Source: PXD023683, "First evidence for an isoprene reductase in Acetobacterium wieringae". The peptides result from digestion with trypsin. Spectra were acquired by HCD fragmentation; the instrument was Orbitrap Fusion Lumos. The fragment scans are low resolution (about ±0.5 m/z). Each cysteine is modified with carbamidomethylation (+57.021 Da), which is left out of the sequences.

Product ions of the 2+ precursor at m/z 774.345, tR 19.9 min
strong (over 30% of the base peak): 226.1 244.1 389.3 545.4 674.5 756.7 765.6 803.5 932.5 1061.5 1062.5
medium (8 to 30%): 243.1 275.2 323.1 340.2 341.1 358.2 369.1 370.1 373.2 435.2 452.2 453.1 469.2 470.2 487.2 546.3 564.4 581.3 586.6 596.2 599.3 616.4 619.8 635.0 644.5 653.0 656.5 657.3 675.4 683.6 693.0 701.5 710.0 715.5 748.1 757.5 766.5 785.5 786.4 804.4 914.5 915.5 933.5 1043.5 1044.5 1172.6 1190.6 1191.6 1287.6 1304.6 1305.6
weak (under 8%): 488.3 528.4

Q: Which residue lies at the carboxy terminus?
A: It is lysine (K).

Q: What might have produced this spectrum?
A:
1) ENNEEEEEGVNKK [99%]

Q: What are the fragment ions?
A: 275.2 y2, 389.3 y3, 488.3 y4, 545.4 y5, 674.5 y6, 803.5 y7, 932.5 y8, 1061.5 y9, 1190.6 y10, 1304.6 y11, 653.0 y11^2, 710.0 y12^2, 244.1 b2, 358.2 b3, 487.2 b4, 616.4 b5, 528.4 y5-NH3, 656.5 y6-H2O, 785.5 y7-H2O, 914.5 y8-H2O, 1172.6 y10-H2O, 1287.6 y11-NH3, 226.1 b2-H2O, 340.2 b3-H2O, 469.2 b4-H2O, 599.3 b5-NH3, 765.6 p-H2O^2, 546.3 y5 iso1, 675.4 y6 iso1, 804.4 y7 iso1, 933.5 y8 iso1, 1062.5 y9 iso1, 1191.6 y10 iso1, 1305.6 y11 iso1

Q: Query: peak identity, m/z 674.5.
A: The peak at m/z 674.5 comes from y6, that is, the last 6 residues (EGVNKK), charge 1+.

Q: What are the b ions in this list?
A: b2, b3, b4 and b5.